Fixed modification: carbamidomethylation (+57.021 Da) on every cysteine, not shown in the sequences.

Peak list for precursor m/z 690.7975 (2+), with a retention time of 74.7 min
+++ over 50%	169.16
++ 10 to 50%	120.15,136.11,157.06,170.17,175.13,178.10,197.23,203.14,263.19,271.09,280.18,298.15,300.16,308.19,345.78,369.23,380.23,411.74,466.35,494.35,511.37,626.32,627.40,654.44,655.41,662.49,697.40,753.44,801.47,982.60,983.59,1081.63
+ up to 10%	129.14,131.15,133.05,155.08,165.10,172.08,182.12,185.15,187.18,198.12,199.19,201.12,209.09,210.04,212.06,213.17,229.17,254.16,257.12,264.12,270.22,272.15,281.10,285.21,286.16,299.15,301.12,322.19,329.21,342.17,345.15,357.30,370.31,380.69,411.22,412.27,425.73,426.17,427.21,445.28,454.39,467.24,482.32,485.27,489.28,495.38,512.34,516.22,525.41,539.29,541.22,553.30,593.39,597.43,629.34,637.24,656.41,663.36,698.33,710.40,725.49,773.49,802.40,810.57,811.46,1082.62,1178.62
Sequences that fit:
  SDPVGDLAHCFY - secure, 99%
Mods: only the fixed ones | Theoretical neutral mass: 1379.5816 Da | Precursor neutral mass: 1379.580 Da | Termini: one end was not made by the enzyme
Peaks accounted for: [(626.32, "y4"), (982.60, "y8"), (120.15, "F immonium"), (300.16, "b3"), (983.59, "y8 isotope"), (627.40, "y4 isotope"), (1081.63, "y9"), (175.13, "a2"), (203.14, "b2"), (697.40, "y5"), (136.11, "Y immonium"), (182.12, "y1"), (1082.62, "y9 isotope"), (810.57, "y6"), (553.30, "b6-H2O"), (489.28, "y3"), (185.15, "b2-H2O"), (329.21, "y2"), (1178.62, "y10"), (698.33, "y5 isotope"), (811.46, "y6 isotope")]

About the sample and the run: enzyme=trypsin. Fragmentation by HCD. Expect fragment mass errors of up to 0.5 m/z.